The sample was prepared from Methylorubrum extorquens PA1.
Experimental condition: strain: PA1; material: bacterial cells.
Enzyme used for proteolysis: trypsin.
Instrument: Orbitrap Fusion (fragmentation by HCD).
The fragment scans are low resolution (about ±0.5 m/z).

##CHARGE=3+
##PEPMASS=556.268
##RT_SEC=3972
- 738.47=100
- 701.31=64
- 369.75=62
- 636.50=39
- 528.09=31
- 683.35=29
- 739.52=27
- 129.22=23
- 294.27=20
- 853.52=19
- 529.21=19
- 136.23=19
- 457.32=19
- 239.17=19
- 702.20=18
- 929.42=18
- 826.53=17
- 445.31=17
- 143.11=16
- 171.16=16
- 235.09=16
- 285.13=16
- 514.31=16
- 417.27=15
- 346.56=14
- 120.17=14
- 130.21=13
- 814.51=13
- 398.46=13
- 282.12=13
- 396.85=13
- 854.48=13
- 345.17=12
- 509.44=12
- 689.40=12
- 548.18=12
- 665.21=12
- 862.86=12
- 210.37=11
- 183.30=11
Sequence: THGTC[Carbamidomethyl]SGLDPLAYFK - 99%
Modified residues: carbamidomethylation on C5; Formula: C74H111N19O23S; Intensity explained: 56%; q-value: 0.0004; Observed mass: 1665.782 Da; Order not shown by the fragments: T1-H2, G3-G7, P10-A12, F14-K15
Ion assignments:
120.17 → imm. F
129.22 → y1-H2O
136.23 → imm. Y
239.17 → b2
294.27 → y2
369.75 → y6^2
457.32 → y3
683.35 → b7-H2O
701.31 → b7
702.20 → b7 13C
738.47 → y6
739.52 → y6 13C
814.51 → b8
853.52 → y7
854.48 → y7 13C
929.42 → b9